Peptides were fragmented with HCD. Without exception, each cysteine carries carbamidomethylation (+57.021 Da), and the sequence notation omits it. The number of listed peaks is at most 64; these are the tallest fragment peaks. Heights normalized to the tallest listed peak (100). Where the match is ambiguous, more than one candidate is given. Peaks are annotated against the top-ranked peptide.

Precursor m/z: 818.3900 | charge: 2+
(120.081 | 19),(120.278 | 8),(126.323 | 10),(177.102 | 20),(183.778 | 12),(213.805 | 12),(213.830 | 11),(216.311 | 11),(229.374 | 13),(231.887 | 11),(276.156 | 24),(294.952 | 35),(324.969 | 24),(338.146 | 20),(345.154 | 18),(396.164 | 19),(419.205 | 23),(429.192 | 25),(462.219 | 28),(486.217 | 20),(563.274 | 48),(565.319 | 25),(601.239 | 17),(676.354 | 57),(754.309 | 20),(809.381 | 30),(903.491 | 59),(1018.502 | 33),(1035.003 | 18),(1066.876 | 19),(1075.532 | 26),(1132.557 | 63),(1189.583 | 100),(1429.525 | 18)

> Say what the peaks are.
276.156 [y2+ +EK], 462.219 [y4+ +AN[+0.9840]], 563.274 [y5+ +T], 676.354 [y6+ +L], 903.491 [y9+ +GGI], 1018.502 [y10+ +D], 1075.532 [y11+ +G], 1132.557 [y12+ +G], 1189.583 [y13+ +G], 429.192 [b6-H2O+], 486.217 [b7-H2O+], 177.102 [a2+], 809.381 [parent-H2O++], 120.081 [imm(F)]

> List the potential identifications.
GFGGGAGGGDGGILTAN[+0.9840]EK
Match probability: 0.99

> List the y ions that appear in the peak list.
y2, y4, y5, y6, y9, y10, y11, y12 and y13.